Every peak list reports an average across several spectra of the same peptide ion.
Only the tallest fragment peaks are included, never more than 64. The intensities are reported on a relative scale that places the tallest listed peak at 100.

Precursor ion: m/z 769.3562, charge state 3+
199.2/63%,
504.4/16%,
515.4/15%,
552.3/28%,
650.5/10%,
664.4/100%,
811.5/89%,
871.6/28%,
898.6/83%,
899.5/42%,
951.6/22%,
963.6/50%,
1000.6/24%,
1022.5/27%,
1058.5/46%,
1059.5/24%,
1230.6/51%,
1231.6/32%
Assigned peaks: [(664.4, "y5"), (811.5, "y6 +F"), (898.6, "y7 +S"), (1058.5, "y8 +C[Carbamidomethyl]"), (1230.6, "y10 +GD"), (963.6, "b9"), (199.2, "a2"), (504.4, "a5"), (899.5, "y7 iso1"), (1059.5, "y8 iso1"), (1231.6, "y10 iso1")]
Plausible peptides:
  IIAPHTDTNLGDC[Carbamidomethyl]SFLDTC[Carbamidomethyl]R: 90%
Modifications: carbamidomethylation on C13 and carbamidomethylation on C19
Matched intensity: 79%
Order not shown by the fragments: I1-N9, G11-D12, L16-R20

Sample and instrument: The sample was prepared from Zea mays. Method used for fragmentation: HCD. Fragments were measured at unit resolution, so match them within 0.5 m/z.